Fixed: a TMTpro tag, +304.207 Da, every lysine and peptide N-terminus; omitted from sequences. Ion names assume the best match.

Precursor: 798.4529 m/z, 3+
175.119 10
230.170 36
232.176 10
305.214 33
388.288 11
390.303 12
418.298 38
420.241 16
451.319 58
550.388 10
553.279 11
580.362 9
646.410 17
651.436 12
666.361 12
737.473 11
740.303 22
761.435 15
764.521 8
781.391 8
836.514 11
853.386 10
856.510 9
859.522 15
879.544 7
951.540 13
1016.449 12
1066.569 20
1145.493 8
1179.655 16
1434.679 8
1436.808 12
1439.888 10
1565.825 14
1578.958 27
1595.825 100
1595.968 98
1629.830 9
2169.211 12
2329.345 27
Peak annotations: 305.214 [cleaved tag] | 420.241 [b1] | 451.319 [y1] | 550.388 [y2] | 651.436 [y3] | 764.521 [y4] | 879.544 [y5] | 1565.825 [b9-CH4SO] | 1629.830 [b9]
Ranked matches:
1) DM[Oxidation]KETLGDDITVK | high
Modifications: oxidation on M2 | Chemical formula: C85[13C]21H180N18[15N]6O34S | Theoretical neutral mass: 2392.3341 Da | Intensity explained: 21% | Bonds covered: 6 of 12 | Protein: Signal peptide peptidase-like 2A (Sppl2a, Q9JJF9) | Observed mass: 2392.337 Da | Order not fixed by the main ion series: M2-D8

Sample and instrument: Organism: Mus musculus. Experimental condition: strain: C57BL/6J; genotype: wild type; mixed in run: ages 6, 15, 24 and 30 months. Protein digestion was performed with trypsin. Which instrument? Orbitrap Fusion Lumos.